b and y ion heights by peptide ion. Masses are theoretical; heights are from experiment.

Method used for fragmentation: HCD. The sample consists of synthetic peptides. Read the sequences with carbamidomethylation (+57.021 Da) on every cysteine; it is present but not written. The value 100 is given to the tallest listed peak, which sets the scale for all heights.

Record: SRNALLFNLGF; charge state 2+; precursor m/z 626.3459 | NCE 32
166.086 39 y(1)
223.108 26 y(2)
328.198 3 b(6)++
336.192 7 y(3)
401.732 2 b(7)++
429.220 4 b(4)
450.235 6 y(4)
458.754 5 b(8)++
515.296 13 b(9)++
542.305 25 b(5)
597.303 2 y(5)
655.389 58 b(6)
802.457 39 b(7)
916.500 100 b(8)
1029.584 19 b(9)
1086.605 15 b(10)

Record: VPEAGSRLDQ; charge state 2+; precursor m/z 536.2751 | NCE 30
147.076 30 y(1)
197.128 7 b(2)
262.103 3 y(2)
326.171 4 b(3)
397.208 2 b(4)
463.241 2 b(9)++
486.741 100 y(9)++
531.289 1 y(4)
618.321 2 y(5)
675.342 12 y(6)
746.379 27 y(7)
875.422 25 y(8)
925.474 2 b(9)
972.474 9 y(9)

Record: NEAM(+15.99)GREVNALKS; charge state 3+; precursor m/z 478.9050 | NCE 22
106.050 3 y(1)
234.145 5 y(2)
244.093 24 b(2)
315.130 4 b(3)
347.229 2 y(3)
418.266 2 y(4)
487.275 13 y(9)++
509.225 2 b(9)++
532.309 7 y(5)
544.743 5 b(10)++
560.793 22 y(10)++
596.311 100 y(11)++
660.832 15 y(12)++

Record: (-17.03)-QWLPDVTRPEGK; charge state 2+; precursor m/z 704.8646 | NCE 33
147.113 2 y(1)
204.134 8 y(2)
298.119 9 b(2)
393.727 4 y(7)++
411.203 6 b(3)
430.230 6 y(4)
451.241 1 y(8)++
499.767 100 y(9)++
556.309 7 y(10)++
586.331 5 y(5)
687.378 16 y(6)
786.447 16 y(7)
901.474 16 y(8)
979.500 3 b(8)
998.527 61 y(9)
1111.611 1 y(10)
1205.595 2 b(10)